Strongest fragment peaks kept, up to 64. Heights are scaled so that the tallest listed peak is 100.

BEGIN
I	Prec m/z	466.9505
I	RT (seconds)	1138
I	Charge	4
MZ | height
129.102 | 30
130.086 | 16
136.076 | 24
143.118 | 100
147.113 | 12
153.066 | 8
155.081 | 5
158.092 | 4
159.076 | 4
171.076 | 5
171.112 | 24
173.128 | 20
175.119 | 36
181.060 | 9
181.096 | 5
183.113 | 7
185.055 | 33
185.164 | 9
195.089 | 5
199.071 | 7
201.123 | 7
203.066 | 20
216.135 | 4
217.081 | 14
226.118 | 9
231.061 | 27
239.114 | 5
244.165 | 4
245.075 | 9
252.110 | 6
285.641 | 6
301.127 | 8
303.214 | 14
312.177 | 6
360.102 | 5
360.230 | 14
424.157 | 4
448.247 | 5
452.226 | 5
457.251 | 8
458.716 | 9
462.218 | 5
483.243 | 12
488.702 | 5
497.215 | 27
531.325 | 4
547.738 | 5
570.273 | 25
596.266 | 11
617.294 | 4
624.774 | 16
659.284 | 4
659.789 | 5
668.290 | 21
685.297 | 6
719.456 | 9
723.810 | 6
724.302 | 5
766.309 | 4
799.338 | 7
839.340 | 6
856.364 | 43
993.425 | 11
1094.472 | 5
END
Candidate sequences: {"GLDDESGPTHGNDSGNHR": "99%"}
Elemental formula: C72H109N27O32; Matched intensity: 66%; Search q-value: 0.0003; Taxon: Saccharomyces cerevisiae; Order taken from the database: G1-L2, D3-E5, G15-N16
Peak assignments: 143.12 [a2], 856.36 [y8], 175.12 [y1], 185.06 [int DS-H2O], 231.06 [int DD], 497.22 [y9++], 570.27 [y5], 171.11 [b2], 668.29 [y13++], 203.07 [int DS], 624.77 [y12++], 217.08 [int ES], 483.24 [y4], 596.27 [y11++], 993.43 [y9], 245.08 [int DE], 799.34 [y7], 199.07 [int ES-H2O], 285.64 [y5++], 723.81 [y14-H2O++], 685.30 [y6], 312.18 [y2], 839.34 [y8-NH3], 252.11 [int NH], 724.30 [y14-NH3++], 488.70 [y9-NH3++], 1094.47 [y10], 239.11 [int TH], 155.08 [int GP], 360.10 [int DDE], 547.74 [y10++], 659.79 [y13-H2O++ 13C], 424.16 [int HGND], 158.09 [y1-NH3], 659.28 [y13-H2O++]

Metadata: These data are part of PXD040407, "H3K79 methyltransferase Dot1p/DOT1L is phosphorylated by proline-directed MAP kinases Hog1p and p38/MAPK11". The sample material stems from Saccharomyces cerevisiae. The sample: material: purified Dot1p protein (gel band). The peptides result from digestion with trypsin. Acquired on Q Exactive HF.